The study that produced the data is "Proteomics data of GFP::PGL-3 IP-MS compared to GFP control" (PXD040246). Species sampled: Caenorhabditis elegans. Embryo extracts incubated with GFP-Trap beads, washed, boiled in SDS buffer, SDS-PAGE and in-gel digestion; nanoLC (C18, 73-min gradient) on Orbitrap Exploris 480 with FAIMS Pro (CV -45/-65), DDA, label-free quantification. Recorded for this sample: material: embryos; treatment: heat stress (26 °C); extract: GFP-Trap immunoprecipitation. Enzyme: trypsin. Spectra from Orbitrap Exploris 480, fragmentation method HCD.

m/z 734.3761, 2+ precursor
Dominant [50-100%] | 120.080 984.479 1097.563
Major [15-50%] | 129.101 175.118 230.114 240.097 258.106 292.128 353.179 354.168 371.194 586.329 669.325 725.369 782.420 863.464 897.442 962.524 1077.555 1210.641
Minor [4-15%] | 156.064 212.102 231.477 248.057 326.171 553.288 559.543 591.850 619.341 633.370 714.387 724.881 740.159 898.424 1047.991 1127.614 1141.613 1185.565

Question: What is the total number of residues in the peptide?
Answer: Number of residues: 12.

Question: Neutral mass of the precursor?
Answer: A neutral mass of 1466.738 Da follows from (m/z − 1.00728) × 2.

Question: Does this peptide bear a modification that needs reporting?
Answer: No modifications to list.

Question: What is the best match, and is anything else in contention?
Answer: QEIISDLTYMVR [high]

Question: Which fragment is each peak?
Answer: {"y_1": 175.118, "y_6": 782.420, "y_7": 897.442, "y_8": 984.479, "y_9": 1097.563, "y_10": 1210.641, "b_2": 258.106, "b_3": 371.194, "b_2-H2O": 240.097, "b_3-H2O": 353.179, "b_3-NH3": 354.168, "b_5-H2O": 553.288, "a_2": 230.114, "p-H2O^2": 725.369}

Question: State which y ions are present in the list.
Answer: y1, y6, y7, y8, y9 and y10.

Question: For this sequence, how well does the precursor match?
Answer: Taking 734.3792 as the calculated m/z, the error equals -4.3 ppm.

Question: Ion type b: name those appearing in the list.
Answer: b2 and b3.